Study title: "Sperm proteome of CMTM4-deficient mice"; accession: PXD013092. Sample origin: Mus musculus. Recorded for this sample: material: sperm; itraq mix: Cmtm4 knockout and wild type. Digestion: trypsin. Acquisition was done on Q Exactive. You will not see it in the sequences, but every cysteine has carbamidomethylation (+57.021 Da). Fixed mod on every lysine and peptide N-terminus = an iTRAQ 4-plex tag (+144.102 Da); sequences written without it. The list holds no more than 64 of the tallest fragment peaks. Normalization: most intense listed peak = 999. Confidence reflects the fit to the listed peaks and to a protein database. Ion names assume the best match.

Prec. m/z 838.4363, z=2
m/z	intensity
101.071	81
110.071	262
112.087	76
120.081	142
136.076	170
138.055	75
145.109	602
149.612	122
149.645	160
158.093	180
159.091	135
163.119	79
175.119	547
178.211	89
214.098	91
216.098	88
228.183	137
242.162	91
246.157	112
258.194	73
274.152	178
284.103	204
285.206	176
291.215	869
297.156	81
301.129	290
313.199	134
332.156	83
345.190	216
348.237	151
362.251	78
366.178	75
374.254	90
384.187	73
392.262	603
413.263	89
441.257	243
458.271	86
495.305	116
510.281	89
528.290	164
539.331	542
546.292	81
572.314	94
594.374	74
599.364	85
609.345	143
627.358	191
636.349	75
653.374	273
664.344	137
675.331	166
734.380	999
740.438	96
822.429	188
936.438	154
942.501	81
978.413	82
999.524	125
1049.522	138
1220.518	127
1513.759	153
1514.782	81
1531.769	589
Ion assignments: 175.119 [y1], 734.380 [y7], 936.438 [y9], 1049.522 [y10], 242.162 [b1], 313.199 [b2], 441.257 [b3], 528.290 [b4], 627.358 [b5], 740.438 [b6], 942.501 [b8], 999.524 [b9], 158.093 [y1-NH3], 332.156 [y3-NH3], 510.281 [b4-H2O], 609.345 [b5-H2O], 285.206 [a2], 413.263 [a3], 599.364 [a5], 101.071 [imm Q], 112.087 [imm R-NH3], 145.109 [whole tag]
Proposed sequence: PAQSVLSDGISQSSR [99%]
PTMs: only the fixed ones | Elemental formula: C66[13C]3H118N21[15N]O26 | Theoretical neutral mass: 1674.8659 Da | Intensity explained: 38% | Cleavages seen: 9 of 14 | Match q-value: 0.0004 | From protein: Dynein axonemal heavy chain 8 (Dnah8, Q91XQ0) | Position in protein: 119-133 | Neutral mass: 1674.858 Da